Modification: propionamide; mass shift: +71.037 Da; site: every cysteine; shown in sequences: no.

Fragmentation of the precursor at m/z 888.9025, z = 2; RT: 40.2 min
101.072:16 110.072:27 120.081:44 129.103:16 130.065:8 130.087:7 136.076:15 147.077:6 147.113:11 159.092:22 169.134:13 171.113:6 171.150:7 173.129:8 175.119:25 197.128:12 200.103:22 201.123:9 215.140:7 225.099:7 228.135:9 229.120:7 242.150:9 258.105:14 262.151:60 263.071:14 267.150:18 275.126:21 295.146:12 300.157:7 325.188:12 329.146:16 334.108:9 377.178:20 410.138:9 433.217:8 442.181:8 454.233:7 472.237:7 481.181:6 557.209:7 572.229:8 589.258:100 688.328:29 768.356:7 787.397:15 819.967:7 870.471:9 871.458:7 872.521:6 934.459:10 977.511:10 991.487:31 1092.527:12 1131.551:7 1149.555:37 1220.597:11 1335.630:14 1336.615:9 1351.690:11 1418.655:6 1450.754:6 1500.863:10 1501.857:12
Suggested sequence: FFM(+15.99)DAGTGFVVPDDSR, firm
Calculated monoisotopic mass: 1775.7825 Da | Intensity explained: 57% | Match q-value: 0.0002 | Precursor neutral mass: 1775.790 Da | Residues whose order the peaks leave open: P12-D13
Ion assignments: 175.119 -> y1+; 262.151 -> y2+; 377.178 -> y3+; 589.258 -> y5+; 688.328 -> y6+; 787.397 -> y7+; 934.459 -> y8+; 991.487 -> y9+; 1092.527 -> y10+; 1149.555 -> y11+; 1220.597 -> y12+; 1335.630 -> y13+; 295.146 -> b2+; 442.181 -> b3+; 557.209 -> b4+; 572.229 -> y5-NH3+; 1131.551 -> y11-H2O+; 1418.655 -> y14-CH4SO+; 1336.615 -> b13-CH4SO+; 267.150 -> a2+; 169.134 -> int(VP-CO); 197.128 -> int(VP); 263.071 -> int(M(+15.99)D); 334.108 -> int(M(+15.99)DA); 410.138 -> int(FM(+15.99)D); 120.081 -> immonium F

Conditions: Proteins were proteolysed with trypsin. These spectra were measured on Q Exactive.